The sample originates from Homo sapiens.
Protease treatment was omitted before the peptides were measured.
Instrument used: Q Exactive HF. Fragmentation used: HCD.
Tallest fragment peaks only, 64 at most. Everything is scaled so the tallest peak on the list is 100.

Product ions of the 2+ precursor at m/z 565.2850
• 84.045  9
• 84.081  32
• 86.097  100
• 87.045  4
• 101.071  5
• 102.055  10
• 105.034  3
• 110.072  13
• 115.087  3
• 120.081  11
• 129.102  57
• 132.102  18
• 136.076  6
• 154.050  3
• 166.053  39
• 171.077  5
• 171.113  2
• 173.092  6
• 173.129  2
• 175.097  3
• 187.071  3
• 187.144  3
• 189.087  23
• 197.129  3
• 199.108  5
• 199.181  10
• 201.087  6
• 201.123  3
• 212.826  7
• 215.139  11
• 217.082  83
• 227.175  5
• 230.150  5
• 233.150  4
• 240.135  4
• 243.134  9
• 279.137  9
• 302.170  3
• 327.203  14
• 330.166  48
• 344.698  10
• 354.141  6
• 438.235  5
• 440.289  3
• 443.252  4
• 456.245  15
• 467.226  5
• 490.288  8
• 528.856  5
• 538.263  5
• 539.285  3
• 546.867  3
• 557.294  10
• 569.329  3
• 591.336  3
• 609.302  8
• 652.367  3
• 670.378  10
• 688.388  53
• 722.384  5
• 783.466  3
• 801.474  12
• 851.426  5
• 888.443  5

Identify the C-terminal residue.
Methionine, written M.

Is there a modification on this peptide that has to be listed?
Yes: oxidation on M10.

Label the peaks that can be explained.
84.045 E-H2O immonium, 86.097 L/I immonium, 102.055 E immonium, 110.072 H immonium, 166.053 y1, 189.087 a2, 215.139 y2-CH4SO, 217.082 b2, 279.137 y2, 354.141 b3, 467.226 b4, 538.263 b5, 609.302 b6, 722.384 b7, 851.426 b8

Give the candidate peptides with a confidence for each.
SEHLAAIEIM[Oxidation]
Conf.: firm, 99%

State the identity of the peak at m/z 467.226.
Peak at m/z 467.226, assigned b4: the first 4 residues (SEHL), charge 1+.